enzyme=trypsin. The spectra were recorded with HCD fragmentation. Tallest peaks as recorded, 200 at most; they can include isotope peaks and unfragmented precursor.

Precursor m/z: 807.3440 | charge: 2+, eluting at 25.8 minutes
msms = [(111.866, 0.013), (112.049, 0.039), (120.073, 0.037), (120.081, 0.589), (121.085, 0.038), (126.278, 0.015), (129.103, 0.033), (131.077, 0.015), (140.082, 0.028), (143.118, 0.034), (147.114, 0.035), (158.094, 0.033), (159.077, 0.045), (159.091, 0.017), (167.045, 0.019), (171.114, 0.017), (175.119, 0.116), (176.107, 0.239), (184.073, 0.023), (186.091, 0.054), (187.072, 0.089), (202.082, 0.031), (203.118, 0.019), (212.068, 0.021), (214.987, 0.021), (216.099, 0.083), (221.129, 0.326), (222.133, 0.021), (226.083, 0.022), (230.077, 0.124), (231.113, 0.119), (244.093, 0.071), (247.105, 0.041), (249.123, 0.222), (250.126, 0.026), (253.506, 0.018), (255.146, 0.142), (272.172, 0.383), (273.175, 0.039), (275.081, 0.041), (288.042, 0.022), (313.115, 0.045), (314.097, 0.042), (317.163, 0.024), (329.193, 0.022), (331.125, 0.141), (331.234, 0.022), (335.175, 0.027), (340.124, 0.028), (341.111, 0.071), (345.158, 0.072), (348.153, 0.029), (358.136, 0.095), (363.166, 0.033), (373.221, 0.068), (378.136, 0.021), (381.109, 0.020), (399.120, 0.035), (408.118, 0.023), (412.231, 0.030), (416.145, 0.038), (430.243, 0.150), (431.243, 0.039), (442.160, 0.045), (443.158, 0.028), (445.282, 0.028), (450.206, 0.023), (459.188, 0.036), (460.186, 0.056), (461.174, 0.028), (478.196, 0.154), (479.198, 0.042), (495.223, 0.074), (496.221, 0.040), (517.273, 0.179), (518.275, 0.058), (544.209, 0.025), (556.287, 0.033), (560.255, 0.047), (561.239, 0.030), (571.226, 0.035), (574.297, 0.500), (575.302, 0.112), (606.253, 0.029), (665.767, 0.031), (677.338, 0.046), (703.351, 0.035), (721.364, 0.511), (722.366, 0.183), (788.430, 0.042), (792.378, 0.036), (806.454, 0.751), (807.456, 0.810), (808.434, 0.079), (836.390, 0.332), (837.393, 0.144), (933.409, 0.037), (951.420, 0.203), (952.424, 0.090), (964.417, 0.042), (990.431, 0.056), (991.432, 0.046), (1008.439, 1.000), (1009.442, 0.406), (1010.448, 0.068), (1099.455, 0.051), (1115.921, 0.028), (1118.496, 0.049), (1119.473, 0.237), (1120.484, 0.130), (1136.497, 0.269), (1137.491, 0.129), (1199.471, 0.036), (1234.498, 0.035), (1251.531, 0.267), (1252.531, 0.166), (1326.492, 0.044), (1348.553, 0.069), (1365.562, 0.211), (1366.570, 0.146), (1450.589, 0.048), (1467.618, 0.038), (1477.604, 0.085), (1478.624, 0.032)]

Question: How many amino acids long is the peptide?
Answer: Length: 15 residues.

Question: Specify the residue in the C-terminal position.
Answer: R = arginine.

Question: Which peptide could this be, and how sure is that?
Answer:
  FTNDQGDDFGSGTPR (0.99)

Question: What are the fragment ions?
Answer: 120.081 immonium F; 121.085 immonium F 13C; 158.094 y1-NH3; 159.077 int. GT; 175.119 y1; 184.073 int. GSG-H2O; 202.082 int. GSG; 216.099 int. TN; 221.129 a2; 222.133 a2 13C; 230.077 int. ND; 231.113 b2-H2O; 244.093 int. DQ; 249.123 b2; 250.126 b2 13C; 255.146 y2-NH3; 272.172 y2; 273.175 y2 13C; 313.115 int. TND-H2O; 331.125 int. TND; 335.175 a3; 345.158 b3-H2O; 358.136 int. NDQ; 363.166 b3; 373.221 y3; 412.231 y4-H2O; 416.145 int. DQGD; 430.243 y4; 431.243 y4 13C; 460.186 b4-H2O; 478.196 b4; 479.198 b4 13C; 517.273 y5; 518.275 y5 13C; 556.287 y6-H2O; 574.297 y6; 575.302 y6 13C; 606.253 b5; 703.351 y7-H2O; 721.364 y7; 722.366 y7 13C; 836.390 y8; 837.393 y8 13C; 933.409 y9-H2O; 951.420 y9; 952.424 y9 13C; 990.431 y10-H2O; 991.432 y10-H2O 13C; 1008.439 y10; 1009.442 y10 13C; 1010.448 y10 13C2; 1118.496 y11-H2O; 1119.473 y11-NH3; 1120.484 y11-NH3 13C; 1136.497 y11; 1137.491 y11 13C; 1234.498 y12-NH3; 1251.531 y12; 1252.531 y12 13C; 1348.553 y13-NH3; 1365.562 y13; 1366.570 y13 13C

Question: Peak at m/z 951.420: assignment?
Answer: You are looking at y9 at m/z 951.420, which corresponds to the last 9 residues (DDFGSGTPR), charge 1+.

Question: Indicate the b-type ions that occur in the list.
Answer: b2, b3, b4 and b5.

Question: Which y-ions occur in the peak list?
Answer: y1, y2, y3, y4, y5, y6, y7, y8, y9, y10, y11, y12 and y13.